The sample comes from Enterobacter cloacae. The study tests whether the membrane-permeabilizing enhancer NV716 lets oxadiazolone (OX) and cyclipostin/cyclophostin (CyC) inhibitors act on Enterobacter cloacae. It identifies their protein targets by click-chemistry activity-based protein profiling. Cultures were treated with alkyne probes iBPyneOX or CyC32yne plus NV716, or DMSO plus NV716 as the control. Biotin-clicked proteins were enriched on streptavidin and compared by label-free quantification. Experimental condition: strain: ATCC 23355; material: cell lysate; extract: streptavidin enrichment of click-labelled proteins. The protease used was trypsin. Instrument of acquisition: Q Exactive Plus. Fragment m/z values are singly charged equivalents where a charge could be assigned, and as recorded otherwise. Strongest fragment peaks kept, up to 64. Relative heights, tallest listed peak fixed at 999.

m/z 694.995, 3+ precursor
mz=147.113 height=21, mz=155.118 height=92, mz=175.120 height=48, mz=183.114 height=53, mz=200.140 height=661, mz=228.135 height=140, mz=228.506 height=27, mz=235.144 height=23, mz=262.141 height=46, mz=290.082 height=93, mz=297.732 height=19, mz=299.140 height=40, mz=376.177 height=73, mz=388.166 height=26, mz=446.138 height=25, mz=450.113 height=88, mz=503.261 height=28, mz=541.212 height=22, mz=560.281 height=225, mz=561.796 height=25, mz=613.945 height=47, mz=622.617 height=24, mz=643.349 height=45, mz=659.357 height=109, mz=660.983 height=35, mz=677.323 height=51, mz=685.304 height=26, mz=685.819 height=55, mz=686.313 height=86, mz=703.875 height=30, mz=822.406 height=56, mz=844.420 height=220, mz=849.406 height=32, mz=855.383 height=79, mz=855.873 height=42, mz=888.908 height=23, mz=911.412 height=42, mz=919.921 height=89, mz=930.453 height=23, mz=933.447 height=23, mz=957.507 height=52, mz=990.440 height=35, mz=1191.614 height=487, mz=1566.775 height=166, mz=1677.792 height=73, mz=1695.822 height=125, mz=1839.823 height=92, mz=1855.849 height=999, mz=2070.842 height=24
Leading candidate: NIC[+57.0215]EC[+57.0215]SKPHISNGPINDK, 0.50 / NIC[+57.0215]EC[+57.0215]SKPHISNGPLNDK, 0.50
Mass alone cannot separate the I and L versions.
Measured neutral mass: 2081.963 Da
Labelled peaks (first sequence):
mz=147.113 height=21 ion=y1+, mz=155.118 height=92 ion=?, mz=175.120 height=48 ion=?, mz=183.114 height=53 ion=?, mz=200.140 height=661 ion=a2+, mz=228.135 height=140 ion=b2+, mz=228.506 height=27 ion=?, mz=235.144 height=23 ion=?, mz=262.141 height=46 ion=y2+, mz=290.082 height=93 ion=internal C[+57.0215]E, mz=297.732 height=19 ion=?, mz=299.140 height=40 ion=?, mz=376.177 height=73 ion=?, mz=388.166 height=26 ion=b3+, mz=446.138 height=25 ion=?, mz=450.113 height=88 ion=internal C[+57.0215]EC[+57.0215], mz=503.261 height=28 ion=?, mz=541.212 height=22 ion=?, mz=560.281 height=225 ion=?, mz=561.796 height=25 ion=?, mz=613.945 height=47 ion=?, mz=622.617 height=24 ion=?, mz=643.349 height=45 ion=y6+, mz=659.357 height=109 ion=?, mz=660.983 height=35 ion=?, mz=677.323 height=51 ion=?, mz=685.304 height=26 ion=?, mz=685.819 height=55 ion=?, mz=686.313 height=86 ion=?, mz=703.875 height=30 ion=y13++, mz=822.406 height=56 ion=?, mz=844.420 height=220 ion=y8+, mz=849.406 height=32 ion=?, mz=855.383 height=79 ion=?, mz=855.873 height=42 ion=?, mz=888.908 height=23 ion=?, mz=911.412 height=42 ion=?, mz=919.921 height=89 ion=y16-NH3++, mz=930.453 height=23 ion=?, mz=933.447 height=23 ion=?, mz=957.507 height=52 ion=y9+, mz=990.440 height=35 ion=?, mz=1191.614 height=487 ion=y11+, mz=1566.775 height=166 ion=y14+, mz=1677.792 height=73 ion=y15-H2O+, mz=1695.822 height=125 ion=y15+, mz=1839.823 height=92 ion=?, mz=1855.849 height=999 ion=y16+, mz=2070.842 height=24 ion=?